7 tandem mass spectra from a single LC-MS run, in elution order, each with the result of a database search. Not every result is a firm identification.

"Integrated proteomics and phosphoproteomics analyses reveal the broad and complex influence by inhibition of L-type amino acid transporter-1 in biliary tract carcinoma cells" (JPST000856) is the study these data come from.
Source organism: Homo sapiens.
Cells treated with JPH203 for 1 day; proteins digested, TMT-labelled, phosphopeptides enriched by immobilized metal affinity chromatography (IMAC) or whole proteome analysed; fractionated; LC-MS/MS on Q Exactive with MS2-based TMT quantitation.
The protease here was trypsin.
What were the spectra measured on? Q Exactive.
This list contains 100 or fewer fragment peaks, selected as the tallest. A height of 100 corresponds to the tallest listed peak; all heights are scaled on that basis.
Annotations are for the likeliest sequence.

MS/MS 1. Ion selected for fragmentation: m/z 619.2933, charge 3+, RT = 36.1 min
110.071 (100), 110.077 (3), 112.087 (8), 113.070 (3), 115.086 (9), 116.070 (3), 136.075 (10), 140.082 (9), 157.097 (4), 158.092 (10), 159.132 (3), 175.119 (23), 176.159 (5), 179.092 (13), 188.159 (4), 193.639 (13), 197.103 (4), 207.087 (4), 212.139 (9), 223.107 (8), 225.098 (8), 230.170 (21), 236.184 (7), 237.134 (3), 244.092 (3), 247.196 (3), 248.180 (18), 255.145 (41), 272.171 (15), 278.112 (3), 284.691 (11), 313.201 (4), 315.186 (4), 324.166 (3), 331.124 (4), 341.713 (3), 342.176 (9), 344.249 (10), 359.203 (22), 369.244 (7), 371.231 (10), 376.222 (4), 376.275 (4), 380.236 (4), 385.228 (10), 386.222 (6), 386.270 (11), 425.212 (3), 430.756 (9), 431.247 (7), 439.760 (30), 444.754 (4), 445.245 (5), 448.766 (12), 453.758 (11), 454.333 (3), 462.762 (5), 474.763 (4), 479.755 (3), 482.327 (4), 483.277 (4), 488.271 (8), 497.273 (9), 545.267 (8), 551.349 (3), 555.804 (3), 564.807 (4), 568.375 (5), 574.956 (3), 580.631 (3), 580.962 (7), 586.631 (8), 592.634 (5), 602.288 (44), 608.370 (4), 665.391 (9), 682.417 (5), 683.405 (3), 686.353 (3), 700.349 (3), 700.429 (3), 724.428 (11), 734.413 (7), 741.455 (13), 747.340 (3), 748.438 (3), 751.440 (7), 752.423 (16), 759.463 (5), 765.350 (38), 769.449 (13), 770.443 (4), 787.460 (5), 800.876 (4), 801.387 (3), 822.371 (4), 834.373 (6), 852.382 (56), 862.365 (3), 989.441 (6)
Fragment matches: y1 (175.119), y2 (272.171), y3 (359.203), y5 (545.267), y6 (602.288), y7 (765.350), y8 (852.382), y9 (989.441), b1 (386.270), b1++ (193.639), y1-NH3 (158.092), y2-NH3 (255.145), y3-NH3 (342.176), y7-H2O (747.340), y8-H2O (834.373), b2-NH3 (482.327), b3-H3PO4 (568.375), b3-H3PO4++ (284.691), b4-H3PO4++ (313.201), b5-H3PO4 (682.417), b5-H3PO4++ (341.713), b6-H3PO4 (769.449), b6-H3PO4++ (385.228), b6-H2O++ (425.212), b7-H3PO4++ (453.758), b8-H3PO4++ (497.273), b12-H3PO4++ (700.349), prec-H3PO4+++ (586.631), int(SH-CO) (197.103), int(SH-H2O) (207.087), int(SH) (225.098), int(GGE) (244.092), int(YGG) (278.112), int(GGES) (331.124), Imm-H (110.071), Imm-R-NH3 (112.087), Imm-Y (136.075), intact tag (230.170)
ID: [+229.1629]-RLS[+79.9663]GGSHSYGGESPR
Confidence: 0.95
PTMs: a TMT 6/10/11-plex tag on the N-terminus and phosphorylation on S3
Share of listed intensity explained: 59%
Bond coverage: 9 of 14
Source protein: Rap guanine nucleotide exchange factor 1 (RAPGEF1, Q13905)
Measured neutral mass: 1854.858 Da
Order not shown by the fragments: L2-S6, G11-E12

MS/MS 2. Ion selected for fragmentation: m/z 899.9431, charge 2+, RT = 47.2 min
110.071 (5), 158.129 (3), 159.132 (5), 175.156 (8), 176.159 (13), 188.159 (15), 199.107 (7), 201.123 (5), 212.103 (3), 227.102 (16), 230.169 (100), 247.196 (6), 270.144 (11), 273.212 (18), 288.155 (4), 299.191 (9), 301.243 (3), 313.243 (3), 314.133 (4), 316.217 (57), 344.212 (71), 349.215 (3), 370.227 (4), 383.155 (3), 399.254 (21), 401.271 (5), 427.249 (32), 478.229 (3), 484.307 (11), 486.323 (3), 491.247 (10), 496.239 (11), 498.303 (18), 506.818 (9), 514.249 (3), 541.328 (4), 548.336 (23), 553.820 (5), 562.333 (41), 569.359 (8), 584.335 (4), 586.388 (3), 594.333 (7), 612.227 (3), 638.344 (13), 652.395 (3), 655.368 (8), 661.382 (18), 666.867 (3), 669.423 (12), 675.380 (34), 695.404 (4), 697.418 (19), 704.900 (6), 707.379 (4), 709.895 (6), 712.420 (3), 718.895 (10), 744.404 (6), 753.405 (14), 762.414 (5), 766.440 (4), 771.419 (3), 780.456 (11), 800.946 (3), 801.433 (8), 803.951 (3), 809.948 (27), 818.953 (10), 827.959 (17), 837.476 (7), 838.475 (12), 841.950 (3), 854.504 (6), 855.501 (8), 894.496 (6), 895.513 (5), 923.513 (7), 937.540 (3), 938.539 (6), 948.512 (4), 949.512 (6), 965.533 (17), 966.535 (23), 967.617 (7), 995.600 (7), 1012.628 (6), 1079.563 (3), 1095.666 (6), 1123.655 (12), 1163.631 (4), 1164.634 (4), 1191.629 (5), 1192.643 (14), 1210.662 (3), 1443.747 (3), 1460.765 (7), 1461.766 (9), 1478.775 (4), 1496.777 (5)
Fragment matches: y5 (612.227), b1 (344.212), b2 (491.247), b6++ (594.333), b8++ (707.379), y2-H3PO4 (201.123), y3-H3PO4 (288.155), y5-H3PO4 (514.249), y9-H3PO4 (1210.662), b2-CH4SO (427.249), b4-CH4SO (638.344), b5-CH4SO (995.600), b6-CH4SO (1123.655), a1 (316.217), intact tag (230.169)
ID: [+229.1629]-NM[+15.9949]PNK[+229.1629]QPESS[+79.9663]L
Confidence: 0.65
Next best: [+229.1629]-NM[+15.9949]PNK[+229.1629]QPES[+79.9663]SL (confidence 0.30)
Source protein: Proton-coupled zinc antiporter SLC30A1 (SLC30A1, Q9Y6M5)
Measured neutral mass: 1797.872 Da

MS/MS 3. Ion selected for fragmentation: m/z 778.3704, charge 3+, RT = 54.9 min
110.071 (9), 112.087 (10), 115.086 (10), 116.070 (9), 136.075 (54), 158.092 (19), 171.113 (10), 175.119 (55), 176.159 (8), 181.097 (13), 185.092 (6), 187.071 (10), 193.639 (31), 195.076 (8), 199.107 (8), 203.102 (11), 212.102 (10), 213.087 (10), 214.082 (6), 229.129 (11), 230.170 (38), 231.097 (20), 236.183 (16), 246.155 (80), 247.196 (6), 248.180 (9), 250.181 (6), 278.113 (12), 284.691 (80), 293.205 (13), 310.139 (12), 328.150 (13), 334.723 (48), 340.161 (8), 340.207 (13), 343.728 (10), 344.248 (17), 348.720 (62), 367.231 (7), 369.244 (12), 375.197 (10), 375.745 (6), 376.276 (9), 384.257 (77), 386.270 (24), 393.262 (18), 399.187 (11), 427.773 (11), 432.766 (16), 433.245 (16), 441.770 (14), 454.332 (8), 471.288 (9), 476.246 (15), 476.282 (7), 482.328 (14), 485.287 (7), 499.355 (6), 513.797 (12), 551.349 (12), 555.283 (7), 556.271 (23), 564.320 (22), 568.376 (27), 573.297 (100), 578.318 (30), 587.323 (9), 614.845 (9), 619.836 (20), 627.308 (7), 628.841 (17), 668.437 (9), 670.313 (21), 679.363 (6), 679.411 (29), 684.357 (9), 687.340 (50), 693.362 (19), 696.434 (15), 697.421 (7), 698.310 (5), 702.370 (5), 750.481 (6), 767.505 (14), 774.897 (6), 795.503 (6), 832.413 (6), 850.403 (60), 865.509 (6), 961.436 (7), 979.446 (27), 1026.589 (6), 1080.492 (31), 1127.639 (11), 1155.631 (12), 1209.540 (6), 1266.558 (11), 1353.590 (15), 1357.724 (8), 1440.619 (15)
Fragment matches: y1 (175.119), y2 (246.155), y3 (375.197), y4 (476.246), y5 (573.297), y6 (687.340), y7 (850.403), y8 (979.446), y9 (1080.492), y10 (1209.540), y11 (1266.558), y12 (1353.590), y13 (1440.619), b1 (386.270), b1++ (193.639), b2 (499.355), b2++ (250.181), b9++ (627.308), y1-NH3 (158.092), y2-NH3 (229.129), y5-H2O (555.283), y5-NH3 (556.271), y6-NH3 (670.313), y8-H2O (961.436), b2-NH3 (482.328), b3-H3PO4 (568.376), b3-H3PO4++ (284.691), b4-H3PO4 (696.434), b4-H3PO4++ (348.720), b5-H3PO4 (795.503), b6-H3PO4++ (441.770), b7-H3PO4++ (485.287), b8-H3PO4 (1026.589), b8-H3PO4++ (513.797), b9-H3PO4 (1155.631), b9-H3PO4++ (578.318), b10-H3PO4++ (628.841), b11-H3PO4++ (693.362), b12-H3PO4++ (774.897), int(PT-CO) (171.113), int(PT-H2O) (181.097), int(GE) (187.071), int(PT) (199.107), int(ET-CO) (203.102), int(NP) (212.102), int(ET-H2O) (213.087), int(ET) (231.097), int(YN) (278.113), int(PTE-H2O) (310.139), int(PTE) (328.150), int(PTEA) (399.187), Imm-R-NH3 (112.087), Imm-Y (136.075), intact tag (230.170)
ID: [+229.1629]-RIS[+79.9663]QVSSGETEYNPTEAR
Confidence: 0.99
PTMs: a TMT 6/10/11-plex tag on the N-terminus and phosphorylation on S3
Share of listed intensity explained: 67%
Bond coverage: 15 of 17
Source protein: Neurobeachin-like protein 2 (NBEAL2, Q6ZNJ1)
Measured neutral mass: 2332.089 Da
Order not shown by the fragments: S3-V5

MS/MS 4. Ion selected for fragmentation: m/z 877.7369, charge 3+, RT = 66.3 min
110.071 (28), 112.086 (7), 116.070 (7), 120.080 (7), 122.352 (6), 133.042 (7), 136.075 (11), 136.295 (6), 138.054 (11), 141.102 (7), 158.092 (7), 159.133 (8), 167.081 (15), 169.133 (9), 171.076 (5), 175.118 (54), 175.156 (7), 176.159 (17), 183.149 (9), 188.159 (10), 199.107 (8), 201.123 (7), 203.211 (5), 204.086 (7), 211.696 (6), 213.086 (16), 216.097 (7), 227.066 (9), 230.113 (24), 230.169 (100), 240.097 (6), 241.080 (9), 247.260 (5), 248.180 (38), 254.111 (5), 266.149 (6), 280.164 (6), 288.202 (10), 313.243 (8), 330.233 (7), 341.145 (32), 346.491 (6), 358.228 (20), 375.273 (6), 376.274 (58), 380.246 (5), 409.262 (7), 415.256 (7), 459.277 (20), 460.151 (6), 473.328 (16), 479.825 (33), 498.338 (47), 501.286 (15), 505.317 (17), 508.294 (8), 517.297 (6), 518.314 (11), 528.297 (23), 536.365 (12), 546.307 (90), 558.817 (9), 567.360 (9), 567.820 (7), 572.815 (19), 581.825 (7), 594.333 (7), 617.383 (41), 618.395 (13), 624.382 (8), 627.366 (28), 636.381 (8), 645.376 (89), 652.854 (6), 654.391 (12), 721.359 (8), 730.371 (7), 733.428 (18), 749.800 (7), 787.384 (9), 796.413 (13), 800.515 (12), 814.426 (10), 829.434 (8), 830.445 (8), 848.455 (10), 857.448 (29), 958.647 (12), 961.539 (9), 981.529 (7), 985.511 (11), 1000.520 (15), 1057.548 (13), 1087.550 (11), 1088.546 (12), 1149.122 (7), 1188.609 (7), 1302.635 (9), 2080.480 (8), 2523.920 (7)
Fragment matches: y1 (175.118), y2 (288.202), y4 (498.338), b1 (358.228), b2 (459.277), b3 (546.307), b4 (645.376), b6 (857.448), b7 (985.511), y1-NH3 (158.092), y5-H3PO4 (567.360), y6-H3PO4 (654.391), y7-H3PO4 (814.426), y9-H3PO4 (1000.520), y10-H3PO4 (1087.550), y11-H3PO4 (1188.609), y12-H3PO4 (1302.635), b3-H2O (528.297), b4-H2O (627.366), a1 (330.233), a3 (518.314), a4 (617.383), int(PDQ) (341.145), Imm-R-NH3 (112.086), Imm-C(cam) (133.042), intact tag (230.169), y10-H3PO4 M+1 (1088.546)
ID: [+229.1629]-QTSVPDQMDNTSSVC[+57.0215]SS[+79.9663]PLIR
Confidence: 0.95
PTMs: a TMT 6/10/11-plex tag on the N-terminus, carbamidomethylation on C15 and phosphorylation on S17
Share of listed intensity explained: 48%
Bond coverage: 9 of 20
Source protein: Sorting nexin-16 (SNX16, P57768)
Measured neutral mass: 2630.189 Da
Order not shown by the fragments: P5-D6, M8-S17, P18-L19

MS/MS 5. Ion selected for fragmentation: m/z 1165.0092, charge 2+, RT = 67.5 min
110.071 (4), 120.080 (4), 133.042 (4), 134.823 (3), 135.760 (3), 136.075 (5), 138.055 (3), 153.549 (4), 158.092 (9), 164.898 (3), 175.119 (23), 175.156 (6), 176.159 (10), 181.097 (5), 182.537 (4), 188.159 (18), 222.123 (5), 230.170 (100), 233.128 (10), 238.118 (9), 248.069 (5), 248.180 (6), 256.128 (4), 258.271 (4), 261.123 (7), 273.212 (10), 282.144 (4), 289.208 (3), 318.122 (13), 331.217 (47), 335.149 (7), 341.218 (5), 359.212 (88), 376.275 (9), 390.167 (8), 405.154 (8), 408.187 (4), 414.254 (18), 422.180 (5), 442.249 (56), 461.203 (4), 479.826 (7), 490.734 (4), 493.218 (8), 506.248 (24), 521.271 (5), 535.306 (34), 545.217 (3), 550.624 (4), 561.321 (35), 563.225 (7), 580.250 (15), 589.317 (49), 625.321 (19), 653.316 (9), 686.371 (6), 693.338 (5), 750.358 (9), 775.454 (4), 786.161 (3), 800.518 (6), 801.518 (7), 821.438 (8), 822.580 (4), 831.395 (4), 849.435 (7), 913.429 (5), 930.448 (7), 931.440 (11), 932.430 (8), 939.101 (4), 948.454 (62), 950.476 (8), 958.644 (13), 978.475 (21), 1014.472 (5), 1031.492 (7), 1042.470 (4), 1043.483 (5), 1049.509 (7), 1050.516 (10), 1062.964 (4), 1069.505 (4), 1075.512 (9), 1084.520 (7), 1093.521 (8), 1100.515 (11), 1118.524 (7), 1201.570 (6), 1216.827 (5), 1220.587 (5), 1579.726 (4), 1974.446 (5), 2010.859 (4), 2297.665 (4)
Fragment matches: y1 (175.119), y2 (335.149), y3 (422.180), y4 (493.218), y5 (580.250), y6 (693.338), y9 (948.454), y10 (1049.509), b1 (359.212), b2 (506.248), b3 (653.316), b5 (913.429), b6 (1042.470), y1-NH3 (158.092), y2-NH3 (318.122), y3-NH3 (405.154), y5-NH3 (563.225), y9-H2O (930.448), y10-H2O (1031.492), y11-H3PO4 (1118.524), b2-CH4SO (442.249), b3-CH4SO (589.317), b4-CH4SO (686.371), b5-CH4SO (849.435), b6-CH4SO (978.475), a1 (331.217), a3 (625.321), a6 (1014.472), int(PTG-H2O) (238.118), int(PTG) (256.128), int(PYE) (390.167), int(PYEA) (461.203), Imm-F (120.080), Imm-C(cam) (133.042), Imm-Y (136.075), intact tag (230.170)
ID: [+229.1629]-EM[+15.9949]FPYEAS[+79.9663]TPTGISASC[+57.0215]R
Confidence: 0.65
Next best: [+229.1629]-EM[+15.9949]FPYEAST[+79.9663]PTGISASC[+57.0215]R (confidence 0.30)
Source protein: Lamina-associated polypeptide 2, isoforms beta/gamma (TMPO, P42167)
Measured neutral mass: 2328.004 Da

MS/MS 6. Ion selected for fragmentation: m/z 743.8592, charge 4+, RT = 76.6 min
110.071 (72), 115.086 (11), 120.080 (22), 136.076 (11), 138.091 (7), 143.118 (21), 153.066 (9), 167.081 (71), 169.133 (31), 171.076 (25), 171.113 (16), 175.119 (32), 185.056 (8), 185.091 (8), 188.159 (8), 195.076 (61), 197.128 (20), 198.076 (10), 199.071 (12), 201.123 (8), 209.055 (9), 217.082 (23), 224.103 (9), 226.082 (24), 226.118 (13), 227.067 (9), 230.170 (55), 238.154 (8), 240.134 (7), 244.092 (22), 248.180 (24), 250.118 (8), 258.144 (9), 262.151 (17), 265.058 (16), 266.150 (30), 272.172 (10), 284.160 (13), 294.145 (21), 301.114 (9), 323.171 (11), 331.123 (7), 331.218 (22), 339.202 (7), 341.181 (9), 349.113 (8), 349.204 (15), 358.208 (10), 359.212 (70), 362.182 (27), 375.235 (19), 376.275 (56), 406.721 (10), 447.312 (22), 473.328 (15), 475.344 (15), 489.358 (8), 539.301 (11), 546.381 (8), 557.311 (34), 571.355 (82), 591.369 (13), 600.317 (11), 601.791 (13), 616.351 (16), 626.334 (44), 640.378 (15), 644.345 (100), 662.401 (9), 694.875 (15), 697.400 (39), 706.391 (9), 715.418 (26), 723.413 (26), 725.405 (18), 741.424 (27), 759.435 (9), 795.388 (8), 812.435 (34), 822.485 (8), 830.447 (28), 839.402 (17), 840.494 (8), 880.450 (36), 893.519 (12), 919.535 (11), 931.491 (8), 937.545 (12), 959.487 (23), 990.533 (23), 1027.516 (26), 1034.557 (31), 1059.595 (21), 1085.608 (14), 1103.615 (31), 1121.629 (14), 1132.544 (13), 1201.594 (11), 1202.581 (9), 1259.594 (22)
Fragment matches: y1 (175.119), y2 (262.151), y3 (375.235), y5 (571.355), y7 (839.402), b1 (359.212), b3 (557.311), b4 (644.345), b6 (830.447), b7 (959.487), b9 (1202.581), b10 (1259.594), y3-NH3 (358.208), y6-H3PO4 (640.378), y7-H3PO4 (741.424), y8-H3PO4 (840.494), y9-H3PO4 (937.545), y11-H3PO4 (1121.629), y11-H2O (1201.594), y11-NH3++ (601.791), b3-H2O (539.301), b4-H2O (626.334), b5-H2O (725.405), b6-H2O (812.435), a1 (331.218), a4 (616.351), a7 (931.491), int(GIS-H2O) (240.134), int(GIS) (258.144), int(SPV-H2O) (266.150), int(SPV) (284.160), int(NEG) (301.114), int(SEN) (331.123), intact tag (230.170)
ID: [+229.1629]-EPTSVSENEGIST[+79.9663]IPSPVTS[+79.9663]PVLSR
Confidence: 0.30
Next best: [+229.1629]-EPTSVSENEGIS[+79.9663]TIPSPVTS[+79.9663]PVLSR (confidence 0.30); [+229.1629]-EPTSVSENEGISTIPS[+79.9663]PVTS[+79.9663]PVLSR (confidence 0.30)
Source protein: Phospholipase DDHD1 (DDHD1, Q8NEL9)
Measured neutral mass: 2971.408 Da

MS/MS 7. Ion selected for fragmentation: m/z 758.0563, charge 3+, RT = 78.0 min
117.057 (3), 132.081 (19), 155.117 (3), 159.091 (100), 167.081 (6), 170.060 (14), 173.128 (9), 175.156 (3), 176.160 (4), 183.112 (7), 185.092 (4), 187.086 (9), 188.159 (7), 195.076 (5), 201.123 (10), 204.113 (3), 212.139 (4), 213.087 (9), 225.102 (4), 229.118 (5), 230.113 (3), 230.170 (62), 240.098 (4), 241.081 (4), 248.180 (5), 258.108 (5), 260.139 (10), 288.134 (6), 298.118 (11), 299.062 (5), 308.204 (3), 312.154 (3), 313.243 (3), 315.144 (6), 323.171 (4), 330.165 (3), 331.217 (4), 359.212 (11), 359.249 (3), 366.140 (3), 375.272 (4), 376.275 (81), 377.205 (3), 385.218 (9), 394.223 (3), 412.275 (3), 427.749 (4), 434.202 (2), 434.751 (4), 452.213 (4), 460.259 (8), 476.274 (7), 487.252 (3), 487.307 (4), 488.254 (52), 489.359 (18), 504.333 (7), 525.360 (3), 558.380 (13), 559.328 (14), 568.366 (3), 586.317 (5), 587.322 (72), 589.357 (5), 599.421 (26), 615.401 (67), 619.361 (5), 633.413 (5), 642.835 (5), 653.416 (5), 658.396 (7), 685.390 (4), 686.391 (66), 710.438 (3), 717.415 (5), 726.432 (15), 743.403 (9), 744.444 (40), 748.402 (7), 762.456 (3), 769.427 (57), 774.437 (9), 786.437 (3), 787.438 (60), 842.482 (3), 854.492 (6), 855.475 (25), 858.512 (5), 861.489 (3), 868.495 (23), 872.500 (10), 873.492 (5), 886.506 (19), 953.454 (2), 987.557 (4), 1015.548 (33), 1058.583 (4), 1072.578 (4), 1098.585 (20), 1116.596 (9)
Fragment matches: y1 (376.275), y2 (489.359), b1 (359.212), b2 (488.254), b3 (587.322), b4 (686.391), b5 (787.438), b6 (886.506), b7 (1015.548), b8 (1116.596), y1-NH3 (359.249), y3-H3PO4 (558.380), y4-H3PO4 (615.401), y4-H3PO4++ (308.204), y5-H3PO4 (744.444), y6-H3PO4 (872.500), y6-NH3 (953.454), y7-H3PO4 (1058.583), b5-H2O (769.427), b6-H2O (868.495), b8-H2O (1098.585), a1 (331.217), a2 (460.259), a3 (559.328), a4 (658.396), a6 (858.512), a7 (987.557), int(VT-CO) (173.128), int(VT-H2O) (183.112), int(VT) (201.123), int(EV) (229.118), int(QE-CO) (230.113), int(QE-H2O) (240.098), int(QE) (258.108), int(TW-CO) (260.139), int(TW) (288.134), int(TVE-H2O) (312.154), int(WQ) (315.144), int(TVE) (330.165), Imm-W (159.091), intact tag (230.170)
ID: [+229.1629]-EEVVTVETWQEGS[+79.9663]LK[+229.1629]
Confidence: 0.99
PTMs: a TMT 6/10/11-plex tag on the N-terminus, phosphorylation on S13 and a TMT 6/10/11-plex tag on K15
Share of listed intensity explained: 73%
Bond coverage: 10 of 14
Source protein: Glutathione S-transferase P (GSTP1, P09211)
Measured neutral mass: 2271.147 Da
Order not shown by the fragments: W9-S13